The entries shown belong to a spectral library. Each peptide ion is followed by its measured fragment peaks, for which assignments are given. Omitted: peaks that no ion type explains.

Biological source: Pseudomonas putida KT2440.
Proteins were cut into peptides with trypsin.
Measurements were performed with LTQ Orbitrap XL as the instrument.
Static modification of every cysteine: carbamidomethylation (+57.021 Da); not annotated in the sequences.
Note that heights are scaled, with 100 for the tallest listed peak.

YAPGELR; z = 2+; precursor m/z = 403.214
70.066: 46 imm P
86.097: 21 imm L/I
136.075: 100 imm Y
175.119: 20 y(1)
207.112: 39 a(2)
235.109: 4 b(2)
286.163: 81 y(5)++
288.202: 8 y(2)
474.267: 17 y(4)
571.319: 41 y(5)
Assignment confidence: probable